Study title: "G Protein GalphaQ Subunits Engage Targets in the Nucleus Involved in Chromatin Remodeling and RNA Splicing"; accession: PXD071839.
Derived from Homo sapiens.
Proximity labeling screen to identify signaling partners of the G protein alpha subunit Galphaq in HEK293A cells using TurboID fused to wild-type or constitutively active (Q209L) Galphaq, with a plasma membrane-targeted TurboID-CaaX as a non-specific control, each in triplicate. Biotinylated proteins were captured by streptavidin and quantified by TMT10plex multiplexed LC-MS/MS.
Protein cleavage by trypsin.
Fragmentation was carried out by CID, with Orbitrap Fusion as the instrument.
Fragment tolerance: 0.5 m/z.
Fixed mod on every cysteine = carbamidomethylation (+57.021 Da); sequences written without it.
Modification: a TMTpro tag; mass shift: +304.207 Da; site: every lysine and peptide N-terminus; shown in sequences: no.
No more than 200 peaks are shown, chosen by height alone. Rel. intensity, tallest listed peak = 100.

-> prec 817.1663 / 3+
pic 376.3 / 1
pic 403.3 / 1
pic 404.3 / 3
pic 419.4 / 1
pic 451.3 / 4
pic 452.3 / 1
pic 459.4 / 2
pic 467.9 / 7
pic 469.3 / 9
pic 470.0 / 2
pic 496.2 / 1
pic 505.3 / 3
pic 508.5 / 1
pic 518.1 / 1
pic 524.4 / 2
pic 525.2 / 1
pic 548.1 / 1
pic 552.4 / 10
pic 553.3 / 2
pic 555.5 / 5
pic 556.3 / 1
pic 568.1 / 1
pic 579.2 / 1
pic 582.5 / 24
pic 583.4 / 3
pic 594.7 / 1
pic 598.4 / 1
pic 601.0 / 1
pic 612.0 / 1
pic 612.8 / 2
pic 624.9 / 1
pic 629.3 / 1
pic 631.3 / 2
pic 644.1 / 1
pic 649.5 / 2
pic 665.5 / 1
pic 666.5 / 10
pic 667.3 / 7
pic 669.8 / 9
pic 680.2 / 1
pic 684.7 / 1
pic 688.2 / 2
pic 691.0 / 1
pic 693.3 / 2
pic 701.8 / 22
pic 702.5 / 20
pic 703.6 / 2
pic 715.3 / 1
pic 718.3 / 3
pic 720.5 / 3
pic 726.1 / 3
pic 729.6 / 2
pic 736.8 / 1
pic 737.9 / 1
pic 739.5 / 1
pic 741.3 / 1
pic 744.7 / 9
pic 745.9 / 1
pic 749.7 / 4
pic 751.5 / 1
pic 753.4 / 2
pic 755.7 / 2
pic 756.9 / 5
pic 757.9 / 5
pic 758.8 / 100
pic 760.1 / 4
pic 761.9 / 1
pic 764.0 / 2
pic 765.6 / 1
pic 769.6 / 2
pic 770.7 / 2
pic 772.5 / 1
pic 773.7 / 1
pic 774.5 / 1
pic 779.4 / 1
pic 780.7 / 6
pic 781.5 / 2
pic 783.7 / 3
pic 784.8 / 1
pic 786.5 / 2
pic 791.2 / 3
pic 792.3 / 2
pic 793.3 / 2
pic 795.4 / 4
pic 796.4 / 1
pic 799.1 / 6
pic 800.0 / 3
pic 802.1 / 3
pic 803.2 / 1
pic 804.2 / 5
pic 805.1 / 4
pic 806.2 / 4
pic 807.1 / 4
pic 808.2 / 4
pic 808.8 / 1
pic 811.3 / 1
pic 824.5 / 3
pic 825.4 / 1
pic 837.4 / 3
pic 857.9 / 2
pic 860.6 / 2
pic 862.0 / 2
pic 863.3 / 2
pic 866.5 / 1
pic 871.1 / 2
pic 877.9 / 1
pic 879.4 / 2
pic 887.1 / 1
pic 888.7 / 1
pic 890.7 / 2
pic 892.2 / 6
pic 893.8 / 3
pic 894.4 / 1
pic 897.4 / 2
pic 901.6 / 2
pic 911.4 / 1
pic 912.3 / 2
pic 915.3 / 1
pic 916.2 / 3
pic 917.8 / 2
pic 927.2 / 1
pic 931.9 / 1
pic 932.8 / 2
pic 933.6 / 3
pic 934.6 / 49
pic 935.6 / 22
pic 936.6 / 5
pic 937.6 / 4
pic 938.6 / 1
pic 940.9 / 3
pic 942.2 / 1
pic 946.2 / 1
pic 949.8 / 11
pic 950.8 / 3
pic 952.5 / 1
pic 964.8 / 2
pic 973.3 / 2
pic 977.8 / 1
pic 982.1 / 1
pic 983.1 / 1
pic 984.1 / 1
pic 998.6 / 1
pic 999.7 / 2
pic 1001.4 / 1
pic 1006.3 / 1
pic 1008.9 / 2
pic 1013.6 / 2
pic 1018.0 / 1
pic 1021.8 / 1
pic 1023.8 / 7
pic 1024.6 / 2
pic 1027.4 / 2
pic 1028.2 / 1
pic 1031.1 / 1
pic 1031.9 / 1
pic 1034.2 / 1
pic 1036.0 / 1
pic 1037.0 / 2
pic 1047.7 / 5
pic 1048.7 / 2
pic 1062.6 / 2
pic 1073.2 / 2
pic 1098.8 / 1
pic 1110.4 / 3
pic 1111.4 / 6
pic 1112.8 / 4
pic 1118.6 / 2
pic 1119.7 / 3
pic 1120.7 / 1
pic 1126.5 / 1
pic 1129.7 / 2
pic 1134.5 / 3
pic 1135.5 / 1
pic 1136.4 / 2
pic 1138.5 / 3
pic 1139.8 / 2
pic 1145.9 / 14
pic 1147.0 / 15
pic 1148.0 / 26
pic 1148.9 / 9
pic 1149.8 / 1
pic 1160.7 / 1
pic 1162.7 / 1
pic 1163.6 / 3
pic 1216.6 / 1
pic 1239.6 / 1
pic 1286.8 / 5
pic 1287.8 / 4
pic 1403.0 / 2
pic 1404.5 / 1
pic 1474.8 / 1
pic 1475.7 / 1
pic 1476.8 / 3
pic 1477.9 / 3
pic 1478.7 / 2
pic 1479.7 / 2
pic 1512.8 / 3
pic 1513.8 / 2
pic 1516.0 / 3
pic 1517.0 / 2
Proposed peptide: VTKPEPAALPGLDTK (very strong, 99%)
Modifications: only the fixed ones
Elemental formula: C93[13C]21H192N20[15N]6O31
Error: -0.1 ppm
Bond coverage: 11 of 14
Neutral mass: 2448.477 Da
Order not fixed by the main ion series: P4-E5, P6-A7, L12-D13
Assignments:
b1: 404.3
y1: 451.3
y1 iso1: 452.3
b3++: 469.3
b2: 505.3
y2: 552.4
y2 iso1: 553.3
b5++: 582.5
b7++: 666.5
b8++: 701.8
b9++: 758.8
y4: 780.7
y4 iso1: 781.5
y5: 837.4
y6: 934.6
y6 iso1: 935.6
b13++: 949.8
y13++: 973.3
y14++: 1023.8
y7: 1047.7
y7 iso1: 1048.7
y8: 1118.6
b5-H2O: 1145.9
b5: 1163.6
y10: 1286.8
y10 iso1: 1287.8
b8: 1403.0
y12: 1512.8
y12 iso1: 1513.8
b9: 1516.0
b9 iso1: 1517.0